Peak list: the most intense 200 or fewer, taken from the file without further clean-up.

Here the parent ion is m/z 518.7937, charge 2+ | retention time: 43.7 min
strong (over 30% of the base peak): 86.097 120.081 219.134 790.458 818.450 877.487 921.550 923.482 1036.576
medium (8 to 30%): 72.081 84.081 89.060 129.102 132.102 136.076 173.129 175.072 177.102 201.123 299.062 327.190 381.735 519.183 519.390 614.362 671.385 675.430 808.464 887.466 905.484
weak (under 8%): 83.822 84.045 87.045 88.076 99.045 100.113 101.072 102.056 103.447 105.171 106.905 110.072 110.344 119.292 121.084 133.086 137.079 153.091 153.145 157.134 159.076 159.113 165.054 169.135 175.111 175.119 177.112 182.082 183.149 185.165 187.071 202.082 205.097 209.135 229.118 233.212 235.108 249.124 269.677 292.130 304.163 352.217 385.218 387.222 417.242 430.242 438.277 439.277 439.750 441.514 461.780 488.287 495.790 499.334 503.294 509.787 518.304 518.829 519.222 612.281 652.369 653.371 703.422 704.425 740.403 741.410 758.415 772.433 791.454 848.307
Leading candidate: DLRTKGFSL (confidence 0.99)
Error: +1.5 ppm; Share of listed intensity explained: 63%; Cleavages seen: 7 of 8; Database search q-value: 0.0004; Source protein: Calpain-1 catalytic subunit (CAPN1, P07384); Neutral mass: 1035.573 Da
Labelled peaks:
ion	m/z
y1	132.102
y2	219.134
y6	652.369
y7	808.464
y8	921.550
b2	229.118
b3	385.218
b5	614.362
b6	671.385
b7	818.450
b8	905.484
y7-H2O	790.458
b6-H2O(2+)	327.190
b8-H2O	887.466
a2	201.123
a8	877.487
prec-H2O(2+)	509.787
prec	1036.576
internal-GF-CO	177.102
internal-GF	205.097
internal-FS	235.108
internal-GFS	292.130
internal-LRTK	499.334
imm K-NH3	84.081
imm L/I	86.097
imm F	120.081
imm F 13C	121.084
y6 13C	653.371
y7-H2O 13C	791.454

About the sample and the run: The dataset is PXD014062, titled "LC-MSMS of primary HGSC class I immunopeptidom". Species: Homo sapiens. Recorded for this sample: material: ovarian tumor tissue; clinical group: high-grade serous ovarian carcinoma; extract: MHC class I immunoprecipitated peptides (W6/32). A protease was not used on the sample before the peptides were measured. Acquisition instrument: Q Exactive HF.